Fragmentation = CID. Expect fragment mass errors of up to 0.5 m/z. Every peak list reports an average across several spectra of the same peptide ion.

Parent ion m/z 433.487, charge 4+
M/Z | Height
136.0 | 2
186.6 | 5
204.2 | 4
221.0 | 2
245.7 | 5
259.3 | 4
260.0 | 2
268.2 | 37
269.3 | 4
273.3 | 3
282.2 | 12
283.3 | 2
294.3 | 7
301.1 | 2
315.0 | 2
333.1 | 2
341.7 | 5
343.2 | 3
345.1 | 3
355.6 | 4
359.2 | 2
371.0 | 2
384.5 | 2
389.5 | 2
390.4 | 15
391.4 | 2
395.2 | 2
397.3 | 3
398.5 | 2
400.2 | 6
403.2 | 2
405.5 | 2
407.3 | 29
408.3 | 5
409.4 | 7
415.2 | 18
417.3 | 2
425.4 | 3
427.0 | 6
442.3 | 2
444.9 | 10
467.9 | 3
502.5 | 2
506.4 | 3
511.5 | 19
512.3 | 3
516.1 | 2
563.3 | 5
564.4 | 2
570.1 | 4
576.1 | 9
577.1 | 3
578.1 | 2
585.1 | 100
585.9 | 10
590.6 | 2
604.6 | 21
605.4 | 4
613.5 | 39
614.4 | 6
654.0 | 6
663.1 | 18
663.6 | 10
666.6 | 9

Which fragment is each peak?
294.3 (y2) | 407.3 (y3) | 506.4 (y4) | 511.5 (y9^2+) | 585.1 (y10^2+) | 666.6 (y11^2+) | 444.9 (y11^3+) | 400.2 (b4) | 563.3 (b5) | 282.2 (b5^2+) | 613.5 (b11^2+) | 663.1 (b12^2+) | 604.6 (b11-H2O^2+) | 408.3 (y3 isotope) | 564.4 (b5 isotope)

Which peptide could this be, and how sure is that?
{"GKTLYFSHGFSVIFK": "99%"}

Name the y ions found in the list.
y2, y3, y4, y9, y10 and y11.

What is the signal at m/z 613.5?
Identity of m/z 613.5: b11^2+ - the first 11 residues (GKTLYFSHGFS), charge 2+.

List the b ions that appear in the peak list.
b4, b5, b11 and b12.